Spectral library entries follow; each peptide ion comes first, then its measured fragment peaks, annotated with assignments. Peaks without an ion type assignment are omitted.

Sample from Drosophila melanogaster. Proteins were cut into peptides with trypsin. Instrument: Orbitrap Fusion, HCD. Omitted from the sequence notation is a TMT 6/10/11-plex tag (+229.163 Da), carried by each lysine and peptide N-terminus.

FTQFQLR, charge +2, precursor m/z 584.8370
120.081 | 27 "immonium F"
158.092 | 18 "y1-NH3"
175.119 | 50 "y1"
230.170 | 100 "whole tag"
271.176 | 9 "y2-NH3"
288.203 | 9 "y2"
349.243 | 13 "a1"
377.238 | 16 "b1"
478.286 | 16 "b2"
563.327 | 9 "y4"
606.344 | 52 "b3"
691.388 | 6 "y5"
725.418 | 9 "a4"
753.412 | 29 "b4"
792.436 | 23 "y6"
853.475 | 11 "a5"
881.471 | 25 "b5"
Est. probability: 0.99

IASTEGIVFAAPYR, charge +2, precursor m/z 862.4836
120.081 | 7 "immonium F"
136.076 | 6 "immonium Y"
158.092 | 3 "y1-NH3"
175.119 | 22 "y1"
230.170 | 100 "whole tag"
233.128 | 6 "internal PY-CO"
261.123 | 5 "internal PY"
315.258 | 22 "a1"
321.155 | 5 "y2-NH3"
343.253 | 30 "b1"
414.290 | 12 "b2"
418.207 | 18 "y3-NH3"
435.234 | 9 "y3"
473.327 | 7 "a3"
489.245 | 5 "y4-NH3"
501.322 | 9 "b3"
506.270 | 5 "y4"
577.308 | 4 "y5"
602.370 | 4 "b4"
703.417 | 3 "a5"
724.375 | 5 "y6"
731.412 | 8 "b5"
788.433 | 17 "b6"
823.445 | 4 "y7"
873.522 | 6 "a7"
901.517 | 17 "b7"
993.550 | 11 "y9"
994.552 | 11 "y9 isotope"
1000.585 | 14 "b8"
1122.592 | 4 "y10"
1123.597 | 5 "y10 isotope"
1147.651 | 4 "b9"
1218.690 | 3 "b10"
1223.640 | 3 "y11"
1224.641 | 5 "y11 isotope"
1289.721 | 3 "b11"
1290.729 | 3 "b11 isotope"
1310.670 | 8 "y12"
1311.675 | 9 "y12 isotope"
1381.707 | 17 "y13"
1382.710 | 25 "y13 isotope"
Est. probability: 0.99

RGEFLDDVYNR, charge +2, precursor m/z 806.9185
136.076 | 27 "immonium Y"
158.093 | 9 "y1-NH3"
175.119 | 47 "y1"
230.170 | 21 "whole tag"
272.135 | 23 "y2-NH3"
278.114 | 6 "internal YN"
289.162 | 8 "y2"
386.271 | 20 "b1"
435.199 | 11 "y3-NH3"
452.225 | 9 "y3"
474.261 | 14 "b6++"
531.775 | 57 "b7++"
534.267 | 7 "y4-NH3"
544.341 | 6 "a3"
551.294 | 100 "y4"
555.309 | 13 "b3-NH3"
572.336 | 12 "b3"
581.309 | 8 "b8++"
649.294 | 6 "y5-NH3"
666.321 | 56 "y5"
702.378 | 14 "b4-NH3"
719.404 | 4 "b4"
781.349 | 5 "y6"
797.914 | 7 "p-H2O++"
798.407 | 57 "p-NH3++"
798.907 | 94 "p-NH3++ isotope"
804.494 | 5 "a5"
815.462 | 6 "b5-NH3"
832.488 | 5 "b5"
930.489 | 15 "b6-NH3"
947.516 | 40 "b6"
1041.501 | 7 "y8"
1045.517 | 27 "b7-NH3"
1062.543 | 54 "b7"
1144.586 | 5 "b8-NH3"
1145.588 | 5 "b8-NH3 isotope"
1161.612 | 6 "b8"
1227.566 | 15 "y10"
1228.569 | 18 "y10 isotope"
Est. probability: 0.99

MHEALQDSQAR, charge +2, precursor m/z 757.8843
158.092 | 9 "y1-NH3"
175.119 | 38 "y1"
216.098 | 7 "internal SQ"
229.129 | 9 "y2-NH3"
230.170 | 82 "whole tag"
239.114 | 5 "internal HE-CO"
244.093 | 4 "internal QD"
246.156 | 6 "y2"
267.108 | 11 "internal HE"
320.135 | 4 "internal HEA-H2O"
331.124 | 4 "internal QDS"
333.215 | 29 "a1"
338.145 | 5 "internal HEA"
361.210 | 43 "b1"
406.219 | 4 "b5++"
443.236 | 5 "y4-H2O"
461.246 | 100 "y4"
470.249 | 6 "b6++"
470.274 | 13 "a2"
498.269 | 26 "b2"
527.763 | 9 "b7++"
559.246 | 4 "y5-NH3"
562.273 | 5 "b8-H2O++"
576.273 | 8 "y5"
577.780 | 5 "y10++"
599.316 | 9 "a3"
627.312 | 39 "b3"
670.354 | 4 "a4"
698.349 | 36 "b4"
704.332 | 8 "y6"
748.877 | 4 "p-H2O++"
749.373 | 5 "p-NH3++"
783.437 | 6 "a5"
811.433 | 22 "b5"
817.416 | 14 "y7"
888.453 | 42 "y8"
939.492 | 10 "b6"
999.487 | 4 "y9-H2O"
1017.495 | 28 "y9"
1054.518 | 24 "b7"
1137.527 | 5 "y10-NH3"
1154.553 | 35 "y10"
Est. probability: 0.99